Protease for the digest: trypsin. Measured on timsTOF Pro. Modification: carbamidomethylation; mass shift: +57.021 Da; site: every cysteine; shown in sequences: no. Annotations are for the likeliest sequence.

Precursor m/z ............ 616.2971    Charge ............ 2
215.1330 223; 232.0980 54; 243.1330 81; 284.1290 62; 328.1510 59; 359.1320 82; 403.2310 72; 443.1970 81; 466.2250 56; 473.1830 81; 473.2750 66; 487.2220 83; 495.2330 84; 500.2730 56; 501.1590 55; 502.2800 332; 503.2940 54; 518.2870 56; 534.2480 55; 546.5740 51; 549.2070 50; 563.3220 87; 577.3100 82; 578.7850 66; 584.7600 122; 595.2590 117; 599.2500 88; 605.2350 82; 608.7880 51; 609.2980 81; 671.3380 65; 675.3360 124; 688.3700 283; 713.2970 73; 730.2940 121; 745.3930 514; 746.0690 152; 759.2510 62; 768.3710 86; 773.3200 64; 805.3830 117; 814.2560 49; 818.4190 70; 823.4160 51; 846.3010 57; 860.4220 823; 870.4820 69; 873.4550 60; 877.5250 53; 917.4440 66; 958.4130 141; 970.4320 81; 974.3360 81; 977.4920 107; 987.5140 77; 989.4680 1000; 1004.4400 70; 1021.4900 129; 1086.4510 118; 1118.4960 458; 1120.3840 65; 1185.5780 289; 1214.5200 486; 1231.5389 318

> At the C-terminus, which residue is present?
It is arginine (R).

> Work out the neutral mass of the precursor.
Neutral mass = 2 × (m/z − 1.00728) = 1230.580 Da.

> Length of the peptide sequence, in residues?
It contains 10 residues.

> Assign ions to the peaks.
403.2310 -> y3 +EVR; 688.3700 -> y5 +WV; 745.3930 -> y6 +G; 860.4220 -> y7 +D; 989.4680 -> y8 +E; 495.2330 -> y8 2+; 1118.4960 -> y9 +E; 243.1330 -> b2 +LE; 730.2940 -> b6; 958.4130 -> b8 +VE; 671.3380 -> y5-NH3; 359.1320 -> internal DGW

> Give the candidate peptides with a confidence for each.
LEEDGWVEVR
Estimated confidence: secure

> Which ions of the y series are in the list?
y3, y5, y6, y7, y8 and y9.